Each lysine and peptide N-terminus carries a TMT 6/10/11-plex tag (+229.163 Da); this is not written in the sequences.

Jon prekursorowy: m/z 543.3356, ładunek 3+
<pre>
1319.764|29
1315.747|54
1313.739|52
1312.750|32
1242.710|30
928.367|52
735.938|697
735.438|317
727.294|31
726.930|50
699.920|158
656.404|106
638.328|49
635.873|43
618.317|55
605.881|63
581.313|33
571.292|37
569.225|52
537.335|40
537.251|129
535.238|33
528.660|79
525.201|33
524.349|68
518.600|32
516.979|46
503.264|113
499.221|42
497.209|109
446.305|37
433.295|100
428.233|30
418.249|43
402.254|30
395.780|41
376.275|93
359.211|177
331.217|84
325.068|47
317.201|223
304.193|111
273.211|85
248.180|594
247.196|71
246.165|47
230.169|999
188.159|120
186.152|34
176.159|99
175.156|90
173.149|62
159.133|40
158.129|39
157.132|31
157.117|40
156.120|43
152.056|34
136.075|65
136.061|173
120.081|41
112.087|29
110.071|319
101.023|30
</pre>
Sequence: STYGVTKGK, probability 90%
Elemental formula: C65[13C]12H129N14[15N]3O20 | Precursor error: -3.9 ppm | Bonds covered: 8 of 8 | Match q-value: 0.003 | Protein: Heterogeneous nuclear ribonucleoprotein U-like protein 2 (HNRNPUL2, Q1KMD3) | Location: 283-291 | Species: Homo sapiens | Observed mass: 1626.985 Da | Order not shown by the fragments: none
Peaks accounted for: {"y1": 376.28, "y2": 433.30, "y3 2+": 395.78, "y4 2+": 446.31, "y6 2+": 524.35, "y7 2+": 605.88, "y8 2+": 656.40, "b1": 317.20, "b2": 418.25, "b3": 581.31, "b4": 638.33, "p-H2O 3+": 537.34, "immonium Y": 136.08, "tag ion": 230.17}

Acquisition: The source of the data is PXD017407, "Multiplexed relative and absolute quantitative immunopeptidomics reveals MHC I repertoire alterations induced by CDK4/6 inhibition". The sample analysed here came from Homo sapiens. The study develops a quantitative immunopeptidomics platform that uses heavy isotope-coded peptide MHC standards and TMT multiplexing to measure MHC class I peptide repertoire changes. Melanoma cell lines were treated with the CDK4/6 inhibitor palbociclib (1 or 10 µM, 72 h) or DMSO, with three biological replicates per condition pooled into TMT 6-plex runs; interferon-gamma stimulation was also profiled. Sample conditions: strain: IPC-298; material: cultured cells; extract: MHC class I immunoprecipitated peptides. The peptides come from proteins digested with trypsin. The measurements used Q Exactive HF as the mass spectrometer and HCD for fragmentation.